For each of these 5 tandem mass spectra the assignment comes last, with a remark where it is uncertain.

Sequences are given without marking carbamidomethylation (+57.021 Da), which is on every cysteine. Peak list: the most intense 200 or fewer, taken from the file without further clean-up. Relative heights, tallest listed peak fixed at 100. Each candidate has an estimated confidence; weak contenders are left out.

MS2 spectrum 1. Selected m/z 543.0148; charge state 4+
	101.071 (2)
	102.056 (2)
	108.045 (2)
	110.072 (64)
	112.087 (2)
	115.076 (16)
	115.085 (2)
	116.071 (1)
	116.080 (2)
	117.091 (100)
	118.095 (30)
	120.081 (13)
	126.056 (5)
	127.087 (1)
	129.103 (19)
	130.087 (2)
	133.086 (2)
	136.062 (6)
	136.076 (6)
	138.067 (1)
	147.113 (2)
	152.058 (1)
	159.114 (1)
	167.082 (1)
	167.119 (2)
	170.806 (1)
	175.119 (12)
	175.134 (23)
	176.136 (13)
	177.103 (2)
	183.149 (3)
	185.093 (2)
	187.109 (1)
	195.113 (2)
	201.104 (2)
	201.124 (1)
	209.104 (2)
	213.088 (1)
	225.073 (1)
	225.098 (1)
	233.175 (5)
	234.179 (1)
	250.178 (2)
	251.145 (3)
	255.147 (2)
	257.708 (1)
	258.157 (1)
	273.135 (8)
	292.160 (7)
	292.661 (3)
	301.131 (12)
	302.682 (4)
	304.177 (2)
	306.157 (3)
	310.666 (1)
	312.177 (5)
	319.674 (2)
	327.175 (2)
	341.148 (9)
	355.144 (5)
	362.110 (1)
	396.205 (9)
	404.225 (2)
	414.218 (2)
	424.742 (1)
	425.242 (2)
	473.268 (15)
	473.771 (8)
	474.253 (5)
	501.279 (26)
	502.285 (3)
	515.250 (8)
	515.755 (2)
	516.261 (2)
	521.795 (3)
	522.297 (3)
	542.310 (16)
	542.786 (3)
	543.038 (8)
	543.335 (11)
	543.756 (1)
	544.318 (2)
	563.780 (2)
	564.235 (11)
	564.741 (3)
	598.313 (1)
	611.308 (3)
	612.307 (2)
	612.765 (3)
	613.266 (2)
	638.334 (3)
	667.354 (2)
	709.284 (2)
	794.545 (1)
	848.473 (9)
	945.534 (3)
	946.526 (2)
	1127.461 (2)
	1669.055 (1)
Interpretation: S(+79.97)RTFHVGFDPPPLHPSAAR [75%]; or SRT(+79.97)FHVGFDPPPLHPSAAR [25%]
Assigned peaks (best match):
y1	175.119
y4	404.225
y5	501.279
y5(2+)	251.145
y6	638.334
y6(2+)	319.674
y8	848.473
y8(2+)	424.742
y9	945.534
y9(2+)	473.268
y10(2+)	521.795
b5	709.284
b5(2+)	355.144
b9	1127.461
b9(2+)	564.235
b10(2+)	612.765
y6-H2O(2+)	310.666
b3-H3PO4	327.175
b4-H3PO4	474.253
b5-H3PO4	611.308
b5-H3PO4(2+)	306.157
b9-H3PO4(2+)	515.250
b10-H3PO4(2+)	563.780
int PS-H2O	167.082
int PP-CO	167.119
int PS	185.093
int PP	195.113
int DP	213.088
int RT	258.157
int PPPLH	542.310
imm H	110.072
imm R-NH3	112.087
imm F	120.081
y9(2+)+i	473.771
y5+i	502.285
b9-H3PO4(2+)+i	515.755
b9-H3PO4(2+)+2i	516.261
y10(2+)+i	522.297
b9(2+)+i	564.741
b5-H3PO4+i	612.307
b10(2+)+i	613.266
y9+i	946.526

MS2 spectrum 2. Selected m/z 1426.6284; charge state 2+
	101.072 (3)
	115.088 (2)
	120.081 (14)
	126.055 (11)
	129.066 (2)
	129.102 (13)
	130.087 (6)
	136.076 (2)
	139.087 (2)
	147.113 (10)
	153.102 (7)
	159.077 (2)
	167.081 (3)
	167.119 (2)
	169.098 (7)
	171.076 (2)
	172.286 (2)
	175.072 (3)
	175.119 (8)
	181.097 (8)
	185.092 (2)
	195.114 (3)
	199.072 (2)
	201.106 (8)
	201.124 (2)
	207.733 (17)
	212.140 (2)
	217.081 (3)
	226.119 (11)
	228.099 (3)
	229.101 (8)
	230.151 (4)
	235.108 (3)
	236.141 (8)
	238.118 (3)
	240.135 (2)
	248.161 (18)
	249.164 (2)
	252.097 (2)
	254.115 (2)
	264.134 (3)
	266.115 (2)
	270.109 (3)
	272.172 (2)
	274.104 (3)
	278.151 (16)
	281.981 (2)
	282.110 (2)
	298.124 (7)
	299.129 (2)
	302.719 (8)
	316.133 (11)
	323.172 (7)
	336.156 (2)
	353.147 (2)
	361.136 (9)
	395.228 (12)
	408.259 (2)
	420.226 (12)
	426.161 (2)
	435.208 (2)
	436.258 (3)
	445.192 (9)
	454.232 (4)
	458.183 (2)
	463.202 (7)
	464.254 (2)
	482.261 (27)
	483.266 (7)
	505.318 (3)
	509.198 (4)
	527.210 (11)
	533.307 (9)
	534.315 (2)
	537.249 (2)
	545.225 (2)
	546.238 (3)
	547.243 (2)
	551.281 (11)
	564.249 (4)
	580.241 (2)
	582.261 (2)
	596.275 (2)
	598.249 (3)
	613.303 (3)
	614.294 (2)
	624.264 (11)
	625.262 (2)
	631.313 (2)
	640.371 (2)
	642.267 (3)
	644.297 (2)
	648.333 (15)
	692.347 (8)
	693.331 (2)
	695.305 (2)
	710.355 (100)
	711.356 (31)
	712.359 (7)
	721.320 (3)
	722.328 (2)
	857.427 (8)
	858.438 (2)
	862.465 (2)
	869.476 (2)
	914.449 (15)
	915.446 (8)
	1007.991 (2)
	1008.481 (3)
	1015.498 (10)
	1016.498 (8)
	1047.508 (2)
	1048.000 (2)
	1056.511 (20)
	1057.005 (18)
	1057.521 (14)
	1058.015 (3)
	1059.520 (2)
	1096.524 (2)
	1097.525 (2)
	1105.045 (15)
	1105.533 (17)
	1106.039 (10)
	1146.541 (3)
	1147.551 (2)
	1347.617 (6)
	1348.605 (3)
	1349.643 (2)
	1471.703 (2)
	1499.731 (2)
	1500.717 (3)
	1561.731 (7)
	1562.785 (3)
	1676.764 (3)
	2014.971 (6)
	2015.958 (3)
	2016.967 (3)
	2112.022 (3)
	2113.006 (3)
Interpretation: not identified

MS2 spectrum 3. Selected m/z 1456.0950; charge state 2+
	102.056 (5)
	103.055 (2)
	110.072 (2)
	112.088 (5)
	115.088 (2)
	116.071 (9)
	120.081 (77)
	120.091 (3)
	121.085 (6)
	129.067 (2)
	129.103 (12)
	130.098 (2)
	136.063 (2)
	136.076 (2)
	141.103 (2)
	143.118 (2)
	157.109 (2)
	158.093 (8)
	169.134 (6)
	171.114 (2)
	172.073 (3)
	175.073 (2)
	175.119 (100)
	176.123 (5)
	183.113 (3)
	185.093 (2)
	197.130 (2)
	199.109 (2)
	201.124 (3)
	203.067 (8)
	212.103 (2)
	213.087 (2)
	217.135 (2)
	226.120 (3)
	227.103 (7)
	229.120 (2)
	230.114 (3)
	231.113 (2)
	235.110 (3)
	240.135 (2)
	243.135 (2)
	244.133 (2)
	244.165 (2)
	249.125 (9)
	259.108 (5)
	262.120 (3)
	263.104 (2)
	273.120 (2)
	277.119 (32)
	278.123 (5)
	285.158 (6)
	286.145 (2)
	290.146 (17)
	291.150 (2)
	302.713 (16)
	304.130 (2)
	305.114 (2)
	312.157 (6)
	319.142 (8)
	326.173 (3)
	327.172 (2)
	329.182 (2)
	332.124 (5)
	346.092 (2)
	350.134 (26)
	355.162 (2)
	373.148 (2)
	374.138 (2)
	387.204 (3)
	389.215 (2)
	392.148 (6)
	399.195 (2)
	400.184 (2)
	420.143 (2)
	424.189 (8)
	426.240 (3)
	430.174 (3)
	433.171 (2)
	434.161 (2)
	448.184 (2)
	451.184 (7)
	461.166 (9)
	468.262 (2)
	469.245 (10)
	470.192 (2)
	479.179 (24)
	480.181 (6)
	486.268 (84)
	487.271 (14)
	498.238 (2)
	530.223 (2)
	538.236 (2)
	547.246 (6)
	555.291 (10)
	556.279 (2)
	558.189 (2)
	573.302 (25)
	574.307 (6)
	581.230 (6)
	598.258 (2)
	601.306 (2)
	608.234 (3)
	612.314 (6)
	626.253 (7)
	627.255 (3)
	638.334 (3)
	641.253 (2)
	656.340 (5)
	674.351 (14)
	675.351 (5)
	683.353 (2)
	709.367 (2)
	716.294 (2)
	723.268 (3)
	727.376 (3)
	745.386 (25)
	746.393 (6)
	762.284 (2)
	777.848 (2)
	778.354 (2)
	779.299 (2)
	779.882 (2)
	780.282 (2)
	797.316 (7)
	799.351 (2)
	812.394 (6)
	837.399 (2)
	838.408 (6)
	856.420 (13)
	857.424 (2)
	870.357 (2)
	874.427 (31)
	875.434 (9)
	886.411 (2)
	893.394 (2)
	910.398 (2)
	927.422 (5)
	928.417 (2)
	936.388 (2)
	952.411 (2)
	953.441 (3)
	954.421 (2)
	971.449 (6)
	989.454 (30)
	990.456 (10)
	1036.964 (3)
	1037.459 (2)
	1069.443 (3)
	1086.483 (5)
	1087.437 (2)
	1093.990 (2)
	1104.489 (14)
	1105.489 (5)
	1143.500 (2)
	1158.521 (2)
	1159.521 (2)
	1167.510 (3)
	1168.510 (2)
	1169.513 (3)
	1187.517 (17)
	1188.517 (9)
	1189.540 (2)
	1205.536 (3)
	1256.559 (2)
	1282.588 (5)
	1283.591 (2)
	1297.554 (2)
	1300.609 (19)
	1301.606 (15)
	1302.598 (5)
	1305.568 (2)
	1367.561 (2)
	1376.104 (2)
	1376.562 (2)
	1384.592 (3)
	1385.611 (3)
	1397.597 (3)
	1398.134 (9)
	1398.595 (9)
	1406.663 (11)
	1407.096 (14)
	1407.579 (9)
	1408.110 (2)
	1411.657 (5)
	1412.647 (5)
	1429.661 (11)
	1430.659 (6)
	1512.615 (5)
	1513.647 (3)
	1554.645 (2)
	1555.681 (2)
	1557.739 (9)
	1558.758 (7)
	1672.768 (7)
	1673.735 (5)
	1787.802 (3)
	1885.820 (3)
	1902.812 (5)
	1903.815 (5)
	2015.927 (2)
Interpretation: no peptide assigned

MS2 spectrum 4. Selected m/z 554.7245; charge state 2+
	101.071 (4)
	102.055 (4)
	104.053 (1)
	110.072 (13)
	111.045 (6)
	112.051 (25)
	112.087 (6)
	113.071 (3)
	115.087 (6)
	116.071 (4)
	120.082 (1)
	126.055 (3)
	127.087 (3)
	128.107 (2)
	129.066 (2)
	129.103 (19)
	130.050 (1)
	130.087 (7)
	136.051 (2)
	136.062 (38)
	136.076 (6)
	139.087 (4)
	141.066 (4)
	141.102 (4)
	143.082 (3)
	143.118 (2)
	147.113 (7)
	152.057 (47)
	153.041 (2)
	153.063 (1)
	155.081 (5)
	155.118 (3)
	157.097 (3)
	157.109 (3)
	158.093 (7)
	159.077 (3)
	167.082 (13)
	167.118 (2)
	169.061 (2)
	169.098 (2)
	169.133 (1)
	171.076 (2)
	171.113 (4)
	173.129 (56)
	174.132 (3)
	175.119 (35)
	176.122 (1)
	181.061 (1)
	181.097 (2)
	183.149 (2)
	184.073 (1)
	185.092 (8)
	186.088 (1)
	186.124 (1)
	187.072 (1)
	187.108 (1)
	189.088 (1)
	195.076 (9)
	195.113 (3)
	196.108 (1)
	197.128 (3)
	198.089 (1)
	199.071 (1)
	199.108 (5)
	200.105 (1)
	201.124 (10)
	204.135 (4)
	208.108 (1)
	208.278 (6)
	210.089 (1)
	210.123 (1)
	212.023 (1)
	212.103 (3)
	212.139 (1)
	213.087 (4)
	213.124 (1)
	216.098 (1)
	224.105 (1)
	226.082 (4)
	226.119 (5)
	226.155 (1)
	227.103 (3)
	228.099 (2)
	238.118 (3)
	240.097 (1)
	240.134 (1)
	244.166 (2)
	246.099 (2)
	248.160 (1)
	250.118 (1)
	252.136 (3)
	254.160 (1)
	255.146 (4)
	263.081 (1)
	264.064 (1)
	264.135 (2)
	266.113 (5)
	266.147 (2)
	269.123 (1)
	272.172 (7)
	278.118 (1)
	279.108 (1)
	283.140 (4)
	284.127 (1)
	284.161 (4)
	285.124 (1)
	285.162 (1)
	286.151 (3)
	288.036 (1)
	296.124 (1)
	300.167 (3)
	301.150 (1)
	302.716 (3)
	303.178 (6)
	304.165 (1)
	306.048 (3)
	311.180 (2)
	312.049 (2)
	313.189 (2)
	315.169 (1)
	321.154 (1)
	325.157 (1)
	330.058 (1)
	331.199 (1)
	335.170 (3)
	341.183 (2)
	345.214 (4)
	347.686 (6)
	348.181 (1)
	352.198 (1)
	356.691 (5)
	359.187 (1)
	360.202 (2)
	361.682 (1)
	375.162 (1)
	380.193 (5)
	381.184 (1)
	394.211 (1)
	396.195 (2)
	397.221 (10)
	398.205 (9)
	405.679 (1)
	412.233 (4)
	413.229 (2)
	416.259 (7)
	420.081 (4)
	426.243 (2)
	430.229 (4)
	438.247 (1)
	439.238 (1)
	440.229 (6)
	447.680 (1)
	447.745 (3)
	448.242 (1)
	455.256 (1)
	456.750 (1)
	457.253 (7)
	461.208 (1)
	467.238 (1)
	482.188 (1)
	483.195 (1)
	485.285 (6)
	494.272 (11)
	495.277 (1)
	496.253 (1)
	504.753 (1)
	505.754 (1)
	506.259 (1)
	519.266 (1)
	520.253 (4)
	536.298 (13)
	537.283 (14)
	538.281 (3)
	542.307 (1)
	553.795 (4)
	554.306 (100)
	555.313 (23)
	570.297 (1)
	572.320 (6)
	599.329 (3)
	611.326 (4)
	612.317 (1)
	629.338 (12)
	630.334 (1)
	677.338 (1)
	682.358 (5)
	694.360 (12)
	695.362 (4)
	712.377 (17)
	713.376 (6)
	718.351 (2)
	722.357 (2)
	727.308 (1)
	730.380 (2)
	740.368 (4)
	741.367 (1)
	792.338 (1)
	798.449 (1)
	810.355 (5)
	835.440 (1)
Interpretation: SLT(+79.97)GSS(+79.97)LQR [65%]; or SLT(+79.97)GS(+79.97)SLQR [20%]; or S(+79.97)LTGSS(+79.97)LQR [10%]
Assigned peaks (best match):
y1	175.119
y2	303.178
y3	416.259
y6	727.308
b2	201.124
y1-H2O	157.109
y1-NH3	158.093
y2-H2O	285.162
y2-NH3	286.151
y4-H3PO4	485.285
y5-H3PO4	572.320
y6-H3PO4	629.338
y6-H3PO4(2+)	315.169
y7-H3PO4	810.355
y7-H3PO4(2+)	405.679
b3-H3PO4	284.161
b4-H3PO4	341.183
a2	173.129
parent-H3PO4(2+)	505.754
imm Q	101.071
imm R-NH3	112.087
a2+i	174.132
y1+i	176.122
parent-H3PO4(2+)+i	506.259
y6-H3PO4+i	630.334

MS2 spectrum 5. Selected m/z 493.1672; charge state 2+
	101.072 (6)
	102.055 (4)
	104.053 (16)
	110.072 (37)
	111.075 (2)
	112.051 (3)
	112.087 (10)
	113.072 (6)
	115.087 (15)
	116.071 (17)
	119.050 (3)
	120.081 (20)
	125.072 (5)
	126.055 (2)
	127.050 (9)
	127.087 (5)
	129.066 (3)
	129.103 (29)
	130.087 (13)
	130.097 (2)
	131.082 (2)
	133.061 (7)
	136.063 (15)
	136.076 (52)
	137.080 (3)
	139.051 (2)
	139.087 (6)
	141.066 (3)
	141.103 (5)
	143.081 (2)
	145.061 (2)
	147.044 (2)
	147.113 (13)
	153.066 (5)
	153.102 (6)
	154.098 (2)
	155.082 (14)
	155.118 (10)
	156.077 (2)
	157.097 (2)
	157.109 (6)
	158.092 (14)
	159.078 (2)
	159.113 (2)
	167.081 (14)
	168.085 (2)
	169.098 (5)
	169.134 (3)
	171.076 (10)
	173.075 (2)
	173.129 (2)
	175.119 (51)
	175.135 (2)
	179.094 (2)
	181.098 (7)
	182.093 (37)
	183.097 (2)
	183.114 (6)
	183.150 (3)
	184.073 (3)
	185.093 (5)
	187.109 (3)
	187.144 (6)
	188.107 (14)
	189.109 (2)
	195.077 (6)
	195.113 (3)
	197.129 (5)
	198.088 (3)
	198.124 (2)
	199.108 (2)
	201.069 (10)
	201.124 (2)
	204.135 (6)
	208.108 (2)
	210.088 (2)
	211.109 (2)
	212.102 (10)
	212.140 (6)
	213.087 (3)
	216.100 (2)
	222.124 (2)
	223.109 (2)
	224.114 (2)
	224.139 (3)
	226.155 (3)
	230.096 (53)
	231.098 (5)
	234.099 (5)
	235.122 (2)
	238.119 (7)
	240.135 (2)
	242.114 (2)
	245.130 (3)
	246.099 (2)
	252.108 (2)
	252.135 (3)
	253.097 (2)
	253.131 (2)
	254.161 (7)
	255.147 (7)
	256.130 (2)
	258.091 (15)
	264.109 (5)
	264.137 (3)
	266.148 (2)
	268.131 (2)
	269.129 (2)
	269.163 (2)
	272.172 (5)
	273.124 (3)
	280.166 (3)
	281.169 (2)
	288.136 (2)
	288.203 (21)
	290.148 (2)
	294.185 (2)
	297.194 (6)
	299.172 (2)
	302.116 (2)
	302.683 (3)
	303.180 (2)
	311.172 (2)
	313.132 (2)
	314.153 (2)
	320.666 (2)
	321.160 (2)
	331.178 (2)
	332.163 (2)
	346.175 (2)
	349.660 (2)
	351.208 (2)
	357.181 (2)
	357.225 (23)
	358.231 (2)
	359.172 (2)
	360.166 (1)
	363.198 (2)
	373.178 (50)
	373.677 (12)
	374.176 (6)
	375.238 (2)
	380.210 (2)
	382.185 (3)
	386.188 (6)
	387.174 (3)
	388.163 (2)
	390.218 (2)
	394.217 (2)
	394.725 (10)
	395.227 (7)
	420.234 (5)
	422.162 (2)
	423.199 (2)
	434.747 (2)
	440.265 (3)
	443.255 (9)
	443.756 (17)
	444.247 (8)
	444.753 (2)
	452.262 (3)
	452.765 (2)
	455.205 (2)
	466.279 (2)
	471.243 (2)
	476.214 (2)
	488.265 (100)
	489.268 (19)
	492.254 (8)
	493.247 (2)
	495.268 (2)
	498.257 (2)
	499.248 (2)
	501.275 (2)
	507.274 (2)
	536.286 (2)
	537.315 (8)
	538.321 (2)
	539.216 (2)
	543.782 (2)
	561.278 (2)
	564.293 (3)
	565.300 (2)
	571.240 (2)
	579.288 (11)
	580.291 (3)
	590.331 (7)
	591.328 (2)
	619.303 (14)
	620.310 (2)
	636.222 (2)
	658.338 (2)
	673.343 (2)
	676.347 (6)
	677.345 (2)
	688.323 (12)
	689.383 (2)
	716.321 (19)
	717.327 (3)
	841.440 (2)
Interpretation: TS(+79.97)MMS(+79.97)LR [70%]; or T(+79.97)SMMS(+79.97)LR [25%]
Assigned peaks (best match):
y1	175.119
y2	288.203
y3	455.205
y1-H2O	157.109
y1-NH3	158.092
y3-H3PO4	357.225
y4-H3PO4	488.265
y5-H3PO4	619.303
b2-H3PO4	171.076
b3-H3PO4	302.116
imm M	104.053
imm R-NH3	112.087
y3-H3PO4+i	358.231
y4-H3PO4+i	489.268
y5-H3PO4+i	620.310

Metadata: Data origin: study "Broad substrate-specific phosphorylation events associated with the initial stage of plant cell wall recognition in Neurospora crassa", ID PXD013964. Sample species: Neurospora crassa. Acquired on Q Exactive.